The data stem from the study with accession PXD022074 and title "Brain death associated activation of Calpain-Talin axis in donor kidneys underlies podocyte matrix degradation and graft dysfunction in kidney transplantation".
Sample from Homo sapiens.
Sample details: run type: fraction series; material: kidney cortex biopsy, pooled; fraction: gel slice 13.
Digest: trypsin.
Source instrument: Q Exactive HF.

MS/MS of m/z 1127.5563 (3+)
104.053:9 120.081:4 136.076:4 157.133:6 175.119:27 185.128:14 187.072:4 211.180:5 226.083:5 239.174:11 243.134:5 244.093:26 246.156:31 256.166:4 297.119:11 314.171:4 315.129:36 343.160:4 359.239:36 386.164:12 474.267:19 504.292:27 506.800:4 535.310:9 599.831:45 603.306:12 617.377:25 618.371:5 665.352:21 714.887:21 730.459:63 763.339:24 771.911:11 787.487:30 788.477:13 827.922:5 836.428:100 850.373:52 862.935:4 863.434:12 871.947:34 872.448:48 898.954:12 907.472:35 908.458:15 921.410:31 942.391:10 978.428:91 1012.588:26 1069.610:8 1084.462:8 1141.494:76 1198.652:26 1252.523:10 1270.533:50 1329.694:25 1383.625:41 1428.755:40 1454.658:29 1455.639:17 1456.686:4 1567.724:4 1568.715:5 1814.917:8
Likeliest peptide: [+26.0157]-VLGAHILGPGAGEMVNEAALALEYGASC[+57.0215]EDIAR (0.50)
Neutral mass: 3379.647 Da
Peak labels:
104.053 imm. M
136.076 imm. Y
157.133 int AL-CO
175.119 y1
185.128 int AL
187.072 int GE
211.180 a2
226.083 int NE-H2O
239.174 b2
243.134 int LE
244.093 int NE
246.156 y2
256.166 int AAL
297.119 int NEA-H2O
314.171 int ALE
315.129 int NEA
343.160 int VNE
359.239 y3
386.164 int NEAA
474.267 y4
504.292 b5
506.800 b11++
535.310 b12++
599.831 b13++
603.306 y5
617.377 b6
665.352 b14++
714.887 b15++
730.459 b7
763.339 y6
771.911 b16++
787.487 b8
827.922 b17-NH3++
836.428 b17++
850.373 y7
862.935 b18-H2O++
863.434 b18-NH3++
871.947 b18++
872.448 b18++ M+1
898.954 b19-NH3++
907.472 b19++
921.410 y8
978.428 y9
1012.588 b11
1069.610 b12
1141.494 y10
1198.652 b13
1252.523 y11-H2O
1270.533 y11
1329.694 b14
1383.625 y12
1428.755 b15
1454.658 y13
1567.724 y14
1568.715 y14 M+1